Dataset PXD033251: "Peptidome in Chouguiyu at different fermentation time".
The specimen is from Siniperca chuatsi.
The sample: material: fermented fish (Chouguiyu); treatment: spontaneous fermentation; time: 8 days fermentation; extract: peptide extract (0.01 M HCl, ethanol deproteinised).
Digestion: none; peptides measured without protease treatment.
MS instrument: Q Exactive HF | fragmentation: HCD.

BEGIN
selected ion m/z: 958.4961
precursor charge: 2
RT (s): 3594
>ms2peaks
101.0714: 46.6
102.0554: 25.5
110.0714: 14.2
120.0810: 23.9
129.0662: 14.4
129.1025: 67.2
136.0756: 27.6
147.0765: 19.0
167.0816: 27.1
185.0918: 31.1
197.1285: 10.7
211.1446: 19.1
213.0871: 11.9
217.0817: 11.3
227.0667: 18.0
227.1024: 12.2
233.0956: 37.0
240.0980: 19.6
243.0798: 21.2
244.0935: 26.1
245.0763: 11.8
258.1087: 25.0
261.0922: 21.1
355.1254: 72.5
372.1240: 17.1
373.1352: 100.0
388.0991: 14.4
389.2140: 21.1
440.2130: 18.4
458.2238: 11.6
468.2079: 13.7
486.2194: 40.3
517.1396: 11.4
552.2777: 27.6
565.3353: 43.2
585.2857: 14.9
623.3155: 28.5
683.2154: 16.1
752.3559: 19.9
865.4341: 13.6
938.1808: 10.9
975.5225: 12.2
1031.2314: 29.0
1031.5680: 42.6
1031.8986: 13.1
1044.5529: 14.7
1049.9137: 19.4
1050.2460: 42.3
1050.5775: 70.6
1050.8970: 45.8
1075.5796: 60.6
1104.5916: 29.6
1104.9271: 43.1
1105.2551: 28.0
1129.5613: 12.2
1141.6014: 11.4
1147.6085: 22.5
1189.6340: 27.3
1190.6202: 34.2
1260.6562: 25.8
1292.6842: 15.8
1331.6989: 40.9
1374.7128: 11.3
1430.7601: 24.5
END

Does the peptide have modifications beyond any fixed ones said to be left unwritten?
Negative.

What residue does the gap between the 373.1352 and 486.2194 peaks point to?
Observed 113.0842, residue mass 113.0841, matched to leucine or isoleucine (L/I).

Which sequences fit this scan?
EDQIVAANPLLEAYGNAK (prob. 99%)

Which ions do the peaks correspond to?
* 373.14 = b3
* 355.13 = b3-H2O
* 129.10 = y1-H2O
* 1075.58 = y10
* 101.07 = imm. Q
* 1331.70 = y13
* 486.22 = b4
* 623.32 = y6
* 136.08 = imm. Y
* 552.28 = y5
* 1260.66 = y12
* 102.06 = a1
* 1430.76 = y14
* 1147.61 = b11-NH3
* 389.21 = y4
* 752.36 = y7
* 227.07 = b2-H2O
* 585.29 = b5
* 468.21 = b4-H2O
* 865.43 = y8
* 245.08 = b2
* 458.22 = a4
* 217.08 = a2